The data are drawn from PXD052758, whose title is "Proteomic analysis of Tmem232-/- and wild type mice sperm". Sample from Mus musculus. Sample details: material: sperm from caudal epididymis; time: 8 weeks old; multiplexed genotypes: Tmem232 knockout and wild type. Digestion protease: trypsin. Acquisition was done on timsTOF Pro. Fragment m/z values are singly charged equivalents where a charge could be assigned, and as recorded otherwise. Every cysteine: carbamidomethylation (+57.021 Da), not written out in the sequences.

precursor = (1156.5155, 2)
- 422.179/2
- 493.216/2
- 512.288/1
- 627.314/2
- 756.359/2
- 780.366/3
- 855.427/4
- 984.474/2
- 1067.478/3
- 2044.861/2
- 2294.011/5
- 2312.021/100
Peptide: GPIMLDEVECTGTESSLASCR
ID confidence: high
Modified residues: only the fixed ones
Chemical formula: C92H154N26O37S3
Monoisotopic mass: 2311.0130 Da
Backbone bonds with an ion: 10 of 20
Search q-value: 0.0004
Protein match: Galectin-3-binding protein (Lgals3bp, Q07797)
Peak labels:
y3 422.179
y4 493.216
b5 512.288
b6 627.314
b7 756.359
y7 780.366
b8 855.427
b9 984.474
y10 1067.478
y18 2044.861
p 2312.021